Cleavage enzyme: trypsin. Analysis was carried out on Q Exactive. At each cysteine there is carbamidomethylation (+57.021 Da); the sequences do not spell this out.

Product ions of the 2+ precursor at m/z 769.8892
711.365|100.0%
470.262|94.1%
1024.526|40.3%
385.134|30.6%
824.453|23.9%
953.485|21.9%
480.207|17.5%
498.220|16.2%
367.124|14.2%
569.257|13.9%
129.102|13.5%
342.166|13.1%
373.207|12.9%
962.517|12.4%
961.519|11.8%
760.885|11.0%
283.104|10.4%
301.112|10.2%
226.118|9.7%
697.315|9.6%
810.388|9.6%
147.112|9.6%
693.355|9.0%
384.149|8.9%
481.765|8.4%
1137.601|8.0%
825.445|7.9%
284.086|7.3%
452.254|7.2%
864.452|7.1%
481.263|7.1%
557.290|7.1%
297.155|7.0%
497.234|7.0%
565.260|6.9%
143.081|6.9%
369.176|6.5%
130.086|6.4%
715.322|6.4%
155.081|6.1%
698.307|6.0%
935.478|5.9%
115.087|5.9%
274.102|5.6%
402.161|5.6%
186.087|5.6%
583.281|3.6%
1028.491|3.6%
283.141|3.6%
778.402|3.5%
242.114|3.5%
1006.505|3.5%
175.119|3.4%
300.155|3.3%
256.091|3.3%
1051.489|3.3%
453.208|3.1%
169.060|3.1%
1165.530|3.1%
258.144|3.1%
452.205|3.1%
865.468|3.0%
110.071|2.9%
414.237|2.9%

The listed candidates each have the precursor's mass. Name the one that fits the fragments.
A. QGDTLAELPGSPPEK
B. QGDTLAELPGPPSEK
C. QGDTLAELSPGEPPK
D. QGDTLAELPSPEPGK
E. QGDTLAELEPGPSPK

The answer is A.

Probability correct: 0.99
Peak identities:
- 147.112: y1
- 373.207: y3
- 470.262: y4
- 557.290: y5
- 711.365: y7
- 824.453: y8
- 953.485: y9
- 1024.526: y10
- 1137.601: y11
- 186.087: b2
- 301.112: b3
- 402.161: b4
- 715.322: b7
- 129.102: y1-H2O
- 130.086: y1-NH3
- 258.144: y2-H2O
- 452.254: y4-H2O
- 693.355: y7-H2O
- 935.478: y9-H2O
- 1006.505: y10-H2O
- 169.060: b2-NH3
- 283.104: b3-H2O
- 284.086: b3-NH3
- 384.149: b4-H2O
- 385.134: b4-NH3
- 497.234: b5-H2O
- 498.220: b5-NH3
- 569.257: b6-NH3
- 697.315: b7-H2O
- 810.388: b8-H2O
- 760.885: precursor-H2O++
- 155.081: internal PG
- 242.114: internal PGS
- 256.091: internal GDT-H2O
- 274.102: internal GDT
- 565.260: internal PGSPPE